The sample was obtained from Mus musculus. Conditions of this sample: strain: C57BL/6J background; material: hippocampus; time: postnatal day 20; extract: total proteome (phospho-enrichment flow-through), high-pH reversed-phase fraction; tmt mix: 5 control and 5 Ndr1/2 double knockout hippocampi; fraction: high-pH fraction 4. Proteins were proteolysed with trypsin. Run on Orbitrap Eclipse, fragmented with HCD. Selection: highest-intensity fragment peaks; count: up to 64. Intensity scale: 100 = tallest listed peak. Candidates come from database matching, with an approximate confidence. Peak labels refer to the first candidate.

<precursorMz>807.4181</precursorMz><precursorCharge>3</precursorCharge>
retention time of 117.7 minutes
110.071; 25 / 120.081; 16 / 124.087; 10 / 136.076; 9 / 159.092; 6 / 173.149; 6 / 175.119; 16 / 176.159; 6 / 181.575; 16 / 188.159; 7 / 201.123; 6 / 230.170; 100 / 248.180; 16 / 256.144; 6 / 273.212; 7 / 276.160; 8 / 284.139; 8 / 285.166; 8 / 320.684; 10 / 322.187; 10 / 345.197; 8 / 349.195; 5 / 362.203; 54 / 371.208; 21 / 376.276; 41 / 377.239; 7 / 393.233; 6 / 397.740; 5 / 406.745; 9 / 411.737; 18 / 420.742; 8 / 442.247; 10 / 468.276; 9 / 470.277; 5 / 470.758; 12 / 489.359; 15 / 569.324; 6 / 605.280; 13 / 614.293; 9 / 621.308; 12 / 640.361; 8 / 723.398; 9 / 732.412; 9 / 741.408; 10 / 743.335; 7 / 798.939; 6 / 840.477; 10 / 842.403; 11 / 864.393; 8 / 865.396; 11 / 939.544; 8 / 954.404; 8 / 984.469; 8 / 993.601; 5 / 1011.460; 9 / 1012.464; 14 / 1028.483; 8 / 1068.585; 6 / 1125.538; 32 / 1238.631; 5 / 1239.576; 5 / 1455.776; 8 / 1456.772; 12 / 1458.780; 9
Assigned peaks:
175.119: y1 +R
322.187: y2 +F
614.293: y4 +YE
743.335: y5 +E
842.403: y6 +V
1028.483: y7 +W
1125.538: y8 +P
1239.576: y9 +N
468.276: b2 +[+229.1629]-TH
569.324: b3 +T
285.166: b3²⁺
640.361: b4 +A
320.684: b4²⁺
741.408: b5 +T
371.208: b5²⁺
840.477: b6 +V
420.742: b6²⁺
939.544: b7 +V
470.277: b7²⁺
1068.585: b8 +E
1011.460: y7-NH3
276.160: b3-H2O²⁺
723.398: b5-H2O
362.203: b5-H2O²⁺
411.737: b6-H2O²⁺
201.123: internal TV
256.144: internal PW-CO
284.139: internal PW
110.071: H immonium
120.081: F immonium
136.076: Y immonium
159.092: W immonium
230.170: tag ion
What it could be:
1. [+229.1629]-THTATVVELNPWVEYEFR, probability 99%
Mods: a TMT 6/10/11-plex tag on the N-terminus | Chemical formula: C109[13C]4H167N26[15N]O32 | Matched intensity: 61% | Backbone bonds with an ion: 15 of 17 | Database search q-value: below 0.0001 | From protein: Contactin-3 (Cntn3, Q07409) | Protein positions: 657-674 | Species: Mus musculus | Neutral mass: 2419.232 Da